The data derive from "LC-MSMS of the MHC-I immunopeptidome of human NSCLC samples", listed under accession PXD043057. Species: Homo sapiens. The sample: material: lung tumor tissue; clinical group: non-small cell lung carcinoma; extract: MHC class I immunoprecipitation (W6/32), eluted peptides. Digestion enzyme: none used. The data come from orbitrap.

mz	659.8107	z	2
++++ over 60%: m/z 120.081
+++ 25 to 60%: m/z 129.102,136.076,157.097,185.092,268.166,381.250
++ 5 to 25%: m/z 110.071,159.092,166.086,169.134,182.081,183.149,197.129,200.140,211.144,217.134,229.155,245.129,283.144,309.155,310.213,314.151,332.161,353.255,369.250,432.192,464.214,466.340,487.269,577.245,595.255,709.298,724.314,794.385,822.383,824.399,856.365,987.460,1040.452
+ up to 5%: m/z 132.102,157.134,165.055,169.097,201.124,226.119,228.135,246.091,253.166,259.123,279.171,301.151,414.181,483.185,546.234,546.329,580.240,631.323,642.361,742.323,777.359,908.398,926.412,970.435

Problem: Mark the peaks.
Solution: 166.086 = y(1), 279.171 = y(2), 824.399 = y(7), 987.460 = y(8), 185.092 = b(2), 332.161 = b(3), 926.412 = b(8), 1040.452 = b(9), 970.435 = y(8)-NH3, 314.151 = b(3)-H2O, 777.359 = b(7)-H2O, 908.398 = b(8)-H2O, 157.097 = a(2), 301.151 = internal-GDK, 432.192 = internal-GDKM, 464.214 = internal-YGDK, 483.185 = internal-FYGD, 487.269 = internal-KMNL, 580.240 = internal-PFYGD, 120.081 = imm F, 136.076 = imm Y

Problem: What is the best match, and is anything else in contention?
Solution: SPFYGDKMNLF
Estimated confidence: very strong, 99%
Alternative assignments: none found